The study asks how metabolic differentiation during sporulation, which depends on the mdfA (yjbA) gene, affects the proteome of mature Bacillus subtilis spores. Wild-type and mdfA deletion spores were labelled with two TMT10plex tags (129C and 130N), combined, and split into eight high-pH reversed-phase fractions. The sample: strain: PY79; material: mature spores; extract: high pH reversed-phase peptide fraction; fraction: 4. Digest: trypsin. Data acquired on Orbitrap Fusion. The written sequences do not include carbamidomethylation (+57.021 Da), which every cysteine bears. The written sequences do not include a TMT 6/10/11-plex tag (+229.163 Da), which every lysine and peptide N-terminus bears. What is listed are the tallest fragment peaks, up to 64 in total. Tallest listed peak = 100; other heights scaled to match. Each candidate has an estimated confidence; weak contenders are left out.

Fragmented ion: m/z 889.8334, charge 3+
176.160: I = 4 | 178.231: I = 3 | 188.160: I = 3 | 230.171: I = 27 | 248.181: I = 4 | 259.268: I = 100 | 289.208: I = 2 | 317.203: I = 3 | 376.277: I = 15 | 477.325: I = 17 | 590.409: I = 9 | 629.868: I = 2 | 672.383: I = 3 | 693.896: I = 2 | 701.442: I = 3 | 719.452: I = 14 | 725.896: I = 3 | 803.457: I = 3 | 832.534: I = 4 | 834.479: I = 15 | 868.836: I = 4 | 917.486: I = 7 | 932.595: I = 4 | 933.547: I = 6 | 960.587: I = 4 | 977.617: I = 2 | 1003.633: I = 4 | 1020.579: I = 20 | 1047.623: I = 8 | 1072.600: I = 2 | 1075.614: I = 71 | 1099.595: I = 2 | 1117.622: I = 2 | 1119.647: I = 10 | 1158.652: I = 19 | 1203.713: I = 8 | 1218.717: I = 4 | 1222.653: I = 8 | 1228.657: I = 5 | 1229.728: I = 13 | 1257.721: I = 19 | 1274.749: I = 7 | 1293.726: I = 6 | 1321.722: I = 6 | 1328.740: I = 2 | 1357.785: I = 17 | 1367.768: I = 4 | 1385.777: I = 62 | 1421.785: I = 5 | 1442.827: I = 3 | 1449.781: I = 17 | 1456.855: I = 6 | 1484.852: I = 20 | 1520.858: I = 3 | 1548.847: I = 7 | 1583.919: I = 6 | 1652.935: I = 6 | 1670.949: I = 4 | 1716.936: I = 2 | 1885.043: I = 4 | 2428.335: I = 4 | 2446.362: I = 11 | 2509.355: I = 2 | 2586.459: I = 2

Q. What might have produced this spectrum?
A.
  STGKQDM[Oxidation]VQVVSVDELTK | 0.99

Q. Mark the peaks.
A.
| m/z | ion |
|---|---|
| 230.17 | whole tag |
| 289.21 | a1 |
| 317.20 | b1 |
| 376.28 | y1 |
| 477.33 | y2 |
| 590.41 | y3 |
| 701.44 | y4-18 |
| 719.45 | y4 |
| 832.53 | b4 |
| 834.48 | y5 |
| 932.60 | a5 |
| 933.55 | y6 |
| 960.59 | b5 |
| 1020.58 | y7 |
| 1047.62 | a6 |
| 1075.61 | b6 |
| 1119.65 | y8 |
| 1158.65 | b7-64 |
| 1218.72 | y9 |
| 1222.65 | b7 |
| 1257.72 | b8-64 |
| 1293.73 | a8 |
| 1321.72 | b8 |
| 1385.78 | b9-64 |
| 1421.79 | a9 |
| 1449.78 | b9 |
| 1484.85 | b10-64 |
| 1520.86 | a10 |
| 1548.85 | b10 |
| 1583.92 | b11-64 |
| 1670.95 | b12-64 |
| 1716.94 | b12-18 |
| 1885.04 | b14-64 |

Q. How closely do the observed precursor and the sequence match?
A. Using the theoretical m/z of 889.8329, one obtains an error of +0.5 ppm.

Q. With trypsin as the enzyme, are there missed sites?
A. 1: after K4.